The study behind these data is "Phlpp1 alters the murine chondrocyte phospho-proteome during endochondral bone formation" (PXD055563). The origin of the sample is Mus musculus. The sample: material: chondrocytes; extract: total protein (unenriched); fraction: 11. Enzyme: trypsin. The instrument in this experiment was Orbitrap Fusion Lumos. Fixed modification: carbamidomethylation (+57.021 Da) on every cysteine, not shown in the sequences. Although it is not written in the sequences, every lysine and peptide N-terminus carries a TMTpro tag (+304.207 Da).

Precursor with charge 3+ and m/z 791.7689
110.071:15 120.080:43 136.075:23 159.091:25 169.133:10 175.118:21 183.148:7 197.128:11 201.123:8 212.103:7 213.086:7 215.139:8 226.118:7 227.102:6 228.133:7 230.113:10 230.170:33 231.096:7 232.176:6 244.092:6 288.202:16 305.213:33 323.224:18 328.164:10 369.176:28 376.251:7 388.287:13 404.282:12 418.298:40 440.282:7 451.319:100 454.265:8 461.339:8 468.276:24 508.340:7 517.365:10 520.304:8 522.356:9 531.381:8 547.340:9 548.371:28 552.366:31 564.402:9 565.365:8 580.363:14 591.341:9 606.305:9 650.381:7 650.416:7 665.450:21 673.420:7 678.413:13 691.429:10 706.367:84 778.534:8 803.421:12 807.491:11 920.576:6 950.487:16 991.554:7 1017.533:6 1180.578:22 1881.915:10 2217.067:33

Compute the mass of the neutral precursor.
2372.285 Da, from (m/z − 1.00728) × 3.

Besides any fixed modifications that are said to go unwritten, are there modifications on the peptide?
No modifications to list.

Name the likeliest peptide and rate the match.
NTADPFTEWTQIITK (99%)

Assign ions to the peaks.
{"451.319": "y1", "706.367": "b4", "120.080": "imm(F)", "305.213": "whole tag", "552.366": "y2", "159.091": "imm(W)", "1180.578": "b8", "665.450": "y3", "950.487": "b6", "803.421": "b5", "591.341": "b3", "520.304": "b2", "778.534": "y4"}

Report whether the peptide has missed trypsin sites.
No.

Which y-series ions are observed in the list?
y1, y2, y3 and y4.

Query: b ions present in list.
b2, b3, b4, b5, b6 and b8.

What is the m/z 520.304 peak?
m/z 520.304 is assigned as b2, that is, the first 2 residues (NT), charge 1+.